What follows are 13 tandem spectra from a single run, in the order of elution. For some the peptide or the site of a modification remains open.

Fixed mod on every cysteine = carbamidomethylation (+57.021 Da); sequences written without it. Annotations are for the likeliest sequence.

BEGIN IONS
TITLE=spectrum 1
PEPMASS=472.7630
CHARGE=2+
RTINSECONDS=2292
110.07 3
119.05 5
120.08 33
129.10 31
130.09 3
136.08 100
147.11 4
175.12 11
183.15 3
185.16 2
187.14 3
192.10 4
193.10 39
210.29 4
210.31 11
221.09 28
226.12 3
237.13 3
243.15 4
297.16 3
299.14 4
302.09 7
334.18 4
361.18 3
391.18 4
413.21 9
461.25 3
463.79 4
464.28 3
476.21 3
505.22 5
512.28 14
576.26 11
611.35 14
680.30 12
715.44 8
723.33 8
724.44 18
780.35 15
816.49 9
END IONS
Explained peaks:
147.11 y1+
413.21 y3+
512.28 y4+
611.35 y5+
724.44 y6+
221.09 b2+
334.18 b3+
129.10 y1-H2O+
130.09 y1-NH3+
193.10 a2+
110.07 imm H
136.08 imm Y
Ranking:
  GYLVVHEK: high
Theoretical neutral mass: 943.5127 Da
Intensity explained: 59%
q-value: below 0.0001
Precursor neutral mass: 943.511 Da
Probable co-eluting peptide: YGFANKED [z=2] - y3+ 391.18, y4+ 505.22, y5+ 576.26, y6+ 723.33

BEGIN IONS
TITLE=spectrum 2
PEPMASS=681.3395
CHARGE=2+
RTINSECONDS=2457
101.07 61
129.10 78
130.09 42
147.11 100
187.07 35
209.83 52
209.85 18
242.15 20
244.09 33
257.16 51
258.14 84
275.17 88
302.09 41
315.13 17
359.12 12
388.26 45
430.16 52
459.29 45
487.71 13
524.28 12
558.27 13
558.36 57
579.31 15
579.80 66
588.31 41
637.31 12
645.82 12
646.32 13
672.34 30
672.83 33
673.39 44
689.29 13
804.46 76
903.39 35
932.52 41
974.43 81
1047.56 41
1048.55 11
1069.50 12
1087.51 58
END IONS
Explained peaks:
147.11 y1+
275.17 y2+
388.26 y3+
459.29 y4+
558.36 y5+
673.39 y6+
932.52 y8+
1047.56 y9+
524.28 y9++
588.31 y10++
645.82 y11++
187.07 b2+
315.13 b3+
430.16 b4+
689.29 b6+
903.39 b8+
974.43 b9+
487.71 b9++
1087.51 b10+
129.10 y1-H2O+
130.09 y1-NH3+
257.16 y2-H2O+
258.14 y2-NH3+
579.31 y10-H2O++
579.80 y10-NH3++
637.31 y11-NH3++
1069.50 b10-H2O+
672.34 precursor-H2O++
672.83 precursor-NH3++
242.15 LQ internal
244.09 DQ internal
359.12 DQD internal
101.07 imm Q
646.32 y11++ iso1
Ranking:
  ADQDKMDVALQK: high
Theoretical neutral mass: 1360.6657 Da
Intensity explained: 87%
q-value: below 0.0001
Precursor neutral mass: 1360.664 Da

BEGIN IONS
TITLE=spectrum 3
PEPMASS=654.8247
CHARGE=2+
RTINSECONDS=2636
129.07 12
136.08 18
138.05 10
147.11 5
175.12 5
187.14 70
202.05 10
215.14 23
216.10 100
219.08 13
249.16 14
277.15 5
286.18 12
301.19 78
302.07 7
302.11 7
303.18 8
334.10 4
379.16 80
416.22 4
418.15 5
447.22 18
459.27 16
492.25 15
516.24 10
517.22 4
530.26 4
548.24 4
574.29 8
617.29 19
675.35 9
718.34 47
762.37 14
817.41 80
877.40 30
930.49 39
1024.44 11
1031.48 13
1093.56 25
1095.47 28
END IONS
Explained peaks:
147.11 y1+
301.19 y3+
416.22 y4+
530.26 y5+
617.29 y6+
718.34 y7+
817.41 y8+
930.49 y9+
1093.56 y10+
216.10 b2+
379.16 b3+
492.25 b4+
574.29 b5-NH3+
762.37 b7-NH3+
249.16 YI-CO internal
277.15 YI internal
418.15 TSND internal
136.08 imm Y
Ranking:
  TNYIVTSNDPGK: high
Theoretical neutral mass: 1307.6357 Da
Intensity explained: 63%
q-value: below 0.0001
Precursor neutral mass: 1307.635 Da
Probable co-eluting peptide: TIAM[Oxidation]DSTDGVQR [z=2] - y1+ 175.12, b2+ 215.14, b3+ 286.18, y2+ 303.18, y4+ 459.27, y6+ 675.35, y8+ 877.40, y9+ 1024.44, y10+ 1095.47

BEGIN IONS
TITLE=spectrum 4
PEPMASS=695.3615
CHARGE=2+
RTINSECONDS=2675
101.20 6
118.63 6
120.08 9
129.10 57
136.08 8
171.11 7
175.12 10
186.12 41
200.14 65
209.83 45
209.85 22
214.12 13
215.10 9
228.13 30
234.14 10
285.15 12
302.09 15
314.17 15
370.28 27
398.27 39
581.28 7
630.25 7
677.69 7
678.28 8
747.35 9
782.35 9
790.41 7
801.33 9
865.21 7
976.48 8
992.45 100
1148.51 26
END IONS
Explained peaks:
175.12 y1+
992.45 y9+
1148.51 y11+
398.27 b4+
370.28 a4+
136.08 imm Y
Ranking:
  KLGVPGEQEYGGR: fairly high
Theoretical neutral mass: 1388.7048 Da
Intensity explained: 32%
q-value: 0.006
Precursor neutral mass: 1388.708 Da

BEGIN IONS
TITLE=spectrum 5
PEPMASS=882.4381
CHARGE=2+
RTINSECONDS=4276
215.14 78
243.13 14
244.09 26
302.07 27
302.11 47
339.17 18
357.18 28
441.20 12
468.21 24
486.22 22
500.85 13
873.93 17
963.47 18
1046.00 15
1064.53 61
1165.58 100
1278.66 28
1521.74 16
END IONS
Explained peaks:
963.47 y8+
1064.53 y9+
1165.58 y10+
1278.66 y11+
1521.74 y13+
243.13 b2+
357.18 b3+
486.22 b4+
339.17 b3-H2O+
468.21 b4-H2O+
215.14 a2+
873.93 precursor-NH3++
244.09 NE internal
Ranking:
  EINELTTAEMLDKEK: fairly high
Theoretical neutral mass: 1762.8659 Da
Intensity explained: 80%
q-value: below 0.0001
Precursor neutral mass: 1762.862 Da

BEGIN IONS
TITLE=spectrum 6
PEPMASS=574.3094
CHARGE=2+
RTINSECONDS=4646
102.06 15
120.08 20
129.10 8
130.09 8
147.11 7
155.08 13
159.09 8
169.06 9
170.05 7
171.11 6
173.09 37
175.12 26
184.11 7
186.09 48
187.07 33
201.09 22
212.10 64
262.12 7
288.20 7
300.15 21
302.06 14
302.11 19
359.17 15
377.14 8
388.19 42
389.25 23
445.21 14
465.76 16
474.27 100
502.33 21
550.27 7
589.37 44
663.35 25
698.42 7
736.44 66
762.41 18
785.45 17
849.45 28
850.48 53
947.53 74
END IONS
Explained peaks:
175.12 y1+
550.27 y4+
663.35 y5+
762.41 y6+
849.45 y7+
186.09 b2+
698.42 y6-CH4SO+
785.45 y7-CH4SO+
169.06 b2-NH3+
Ranking:
  ANLSVLM[Oxidation]LDR: high
Theoretical neutral mass: 1146.6067 Da
Intensity explained: 19%
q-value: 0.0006
Precursor neutral mass: 1146.604 Da

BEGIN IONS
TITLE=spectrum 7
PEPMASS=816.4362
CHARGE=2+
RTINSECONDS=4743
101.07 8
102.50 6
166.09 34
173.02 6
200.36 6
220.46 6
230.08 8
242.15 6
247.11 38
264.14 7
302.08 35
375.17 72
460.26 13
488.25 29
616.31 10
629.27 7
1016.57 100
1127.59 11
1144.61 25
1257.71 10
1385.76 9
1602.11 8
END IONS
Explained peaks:
460.26 y9++
1016.57 y10+
1144.61 y11+
1257.71 y12+
1385.76 y13+
247.11 b2+
375.17 b3+
488.25 b4+
616.31 b5+
1127.59 y11-NH3+
242.15 QI internal
101.07 imm Q
Ranking:
  VM[Oxidation]QIQPSATLELSAK: fairly high
Theoretical neutral mass: 1630.8600 Da
Intensity explained: 73%
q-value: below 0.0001
Precursor neutral mass: 1630.858 Da

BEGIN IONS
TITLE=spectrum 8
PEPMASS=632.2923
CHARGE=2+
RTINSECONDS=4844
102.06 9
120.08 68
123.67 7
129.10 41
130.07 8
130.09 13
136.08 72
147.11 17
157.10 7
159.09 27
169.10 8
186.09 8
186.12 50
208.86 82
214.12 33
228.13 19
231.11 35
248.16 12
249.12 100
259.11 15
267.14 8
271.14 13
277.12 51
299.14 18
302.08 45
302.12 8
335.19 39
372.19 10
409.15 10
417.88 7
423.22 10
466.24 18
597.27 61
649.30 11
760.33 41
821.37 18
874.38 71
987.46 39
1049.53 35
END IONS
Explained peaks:
147.11 y1+
248.16 y2+
335.19 y3+
466.24 y4+
597.27 y5+
299.14 y5++
760.33 y6+
874.38 y7+
987.46 y8+
277.12 b2+
129.10 y1-H2O+
130.09 y1-NH3+
259.11 b2-H2O+
372.19 b3-H2O+
649.30 b5-H2O+
102.06 a1+
249.12 a2+
228.13 IN internal
409.15 NYM internal
120.08 imm F
136.08 imm Y
Ranking:
  EFINYMMSTK: high
Theoretical neutral mass: 1262.5675 Da
Intensity explained: 64%
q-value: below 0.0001
Precursor neutral mass: 1262.570 Da

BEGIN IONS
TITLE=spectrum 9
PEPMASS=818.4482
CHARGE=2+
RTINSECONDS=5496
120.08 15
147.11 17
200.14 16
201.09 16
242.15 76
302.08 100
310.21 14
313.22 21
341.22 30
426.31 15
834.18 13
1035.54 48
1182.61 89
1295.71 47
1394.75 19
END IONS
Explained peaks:
147.11 y1+
1035.54 y9+
1182.61 y10+
1295.71 y11+
1394.75 y12+
242.15 b3+
341.22 b4+
313.22 a4+
120.08 imm F
Ranking:
  AGIVLFEQSLTTTQK: fairly high
Theoretical neutral mass: 1634.8879 Da
Intensity explained: 68%
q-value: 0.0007
Precursor neutral mass: 1634.882 Da

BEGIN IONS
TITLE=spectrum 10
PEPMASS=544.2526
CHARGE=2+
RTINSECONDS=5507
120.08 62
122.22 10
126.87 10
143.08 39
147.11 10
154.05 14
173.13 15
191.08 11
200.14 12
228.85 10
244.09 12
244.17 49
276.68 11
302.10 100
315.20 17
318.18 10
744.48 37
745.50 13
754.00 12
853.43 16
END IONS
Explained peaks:
147.11 y1+
244.17 y2+
315.20 y3+
853.43 y7+
120.08 imm F
Ranking:
  SM[Oxidation]FM[Oxidation]MLAPK: low
  SM[Oxidation]FMM[Oxidation]LAPK: low
  SMFM[Oxidation]M[Oxidation]LAPK: very low
The peaks do not settle the modification site.
Precursor neutral mass: 1086.491 Da

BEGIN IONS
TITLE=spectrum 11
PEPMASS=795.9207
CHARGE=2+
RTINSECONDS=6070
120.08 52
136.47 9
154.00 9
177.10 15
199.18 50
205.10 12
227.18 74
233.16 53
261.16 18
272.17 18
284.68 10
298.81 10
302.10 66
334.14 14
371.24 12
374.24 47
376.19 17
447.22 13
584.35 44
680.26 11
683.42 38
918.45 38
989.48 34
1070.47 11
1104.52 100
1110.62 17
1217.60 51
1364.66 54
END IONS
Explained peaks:
918.45 y8+
989.48 y9+
1104.52 y10+
1217.60 y11+
1364.66 y12+
227.18 b2+
374.24 b3+
199.18 a2+
233.16 LF-CO internal
261.16 LF internal
376.19 FLD internal
447.22 FLDA internal
120.08 imm F
Ranking:
  ILFLDASDEELVAR: fairly high
Theoretical neutral mass: 1589.8301 Da
Intensity explained: 67%
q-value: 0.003
Precursor neutral mass: 1589.827 Da
Probable co-eluting peptide: GFEFENAIVGGVVPR [z=2] - b2+ 205.10, y2+ 272.17, b3+ 334.14, y3+ 371.24, y6+ 584.35, y7+ 683.42, y11+ 1110.62

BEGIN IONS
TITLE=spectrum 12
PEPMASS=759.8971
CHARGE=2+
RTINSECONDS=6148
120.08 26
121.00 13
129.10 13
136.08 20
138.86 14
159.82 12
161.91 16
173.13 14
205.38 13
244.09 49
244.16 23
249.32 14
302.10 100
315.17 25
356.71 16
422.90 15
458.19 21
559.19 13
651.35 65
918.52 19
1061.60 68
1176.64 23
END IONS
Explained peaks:
651.35 y5+
1061.60 y9+
1176.64 y10+
244.09 b3+
458.19 b5+
129.10 y1-H2O+
136.08 imm Y
Ranking:
  AGDVDPSIIPYLMK: fairly high
Theoretical neutral mass: 1517.7800 Da
Intensity explained: 44%
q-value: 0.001
Precursor neutral mass: 1517.780 Da

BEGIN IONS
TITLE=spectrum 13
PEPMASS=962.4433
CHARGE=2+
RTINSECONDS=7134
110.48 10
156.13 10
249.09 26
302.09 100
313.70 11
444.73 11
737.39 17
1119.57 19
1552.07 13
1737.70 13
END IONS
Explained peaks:
737.39 y6+
1119.57 y10+
249.09 b2+
Ranking:
  M[Oxidation]TFFFDPDGLPLELHE: low
Precursor neutral mass: 1922.872 Da

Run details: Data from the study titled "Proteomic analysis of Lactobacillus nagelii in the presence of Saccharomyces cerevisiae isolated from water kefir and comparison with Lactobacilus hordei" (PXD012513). Sample conditions: organism: Liquorilactobacillus hordei; strain: TMW 1.1822; material: whole culture cells; treatment: none (single culture); time: 10 hour; medium: water kefir medium. enzyme=trypsin. Recorded with HCD fragmentation (instrument: Q Exactive HF).